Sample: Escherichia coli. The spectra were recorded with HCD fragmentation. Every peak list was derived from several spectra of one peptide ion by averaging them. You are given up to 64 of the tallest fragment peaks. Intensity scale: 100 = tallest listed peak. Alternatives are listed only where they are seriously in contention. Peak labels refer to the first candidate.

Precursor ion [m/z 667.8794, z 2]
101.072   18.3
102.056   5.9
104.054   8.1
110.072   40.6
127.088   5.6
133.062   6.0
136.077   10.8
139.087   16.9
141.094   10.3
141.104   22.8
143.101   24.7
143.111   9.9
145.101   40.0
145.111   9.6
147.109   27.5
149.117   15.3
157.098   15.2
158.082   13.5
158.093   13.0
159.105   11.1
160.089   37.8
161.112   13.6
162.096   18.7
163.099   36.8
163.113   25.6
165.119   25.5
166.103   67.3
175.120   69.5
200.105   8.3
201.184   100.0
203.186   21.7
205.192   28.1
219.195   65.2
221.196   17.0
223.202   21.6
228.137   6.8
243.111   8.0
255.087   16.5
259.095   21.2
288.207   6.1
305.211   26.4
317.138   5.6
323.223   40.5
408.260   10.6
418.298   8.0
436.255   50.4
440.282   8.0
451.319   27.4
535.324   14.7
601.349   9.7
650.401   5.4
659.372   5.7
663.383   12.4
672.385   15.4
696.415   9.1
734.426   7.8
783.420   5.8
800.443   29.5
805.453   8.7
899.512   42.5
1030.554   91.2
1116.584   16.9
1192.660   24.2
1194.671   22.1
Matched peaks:
- 175.12: y1+
- 288.21: y2+
- 601.35: y5+
- 672.39: y6+
- 800.44: y7+
- 899.51: y8+
- 436.26: b1+
- 535.32: b2+
- 663.38: b3+
- 734.43: b4+
- 805.45: b5+
- 158.09: y1-NH3+
- 783.42: y7-NH3+
- 1030.55: b7-NH3+
- 408.26: a1+
- 659.37: precursor-NH3++
- 101.07: imm(Q)
- 104.05: imm(M)
- 305.21: cleaved tag
Call: (+304.21)-MVQAAQNLR, probability 99%
Modified residues: an iTRAQ 8-plex tag on the N-terminus | Matched intensity: 31% | From protein: 5-methyltetrahydropteroyltriglutamate--homocysteine methyltransferase (metE, P25665) | Order taken from the database: Q6-N7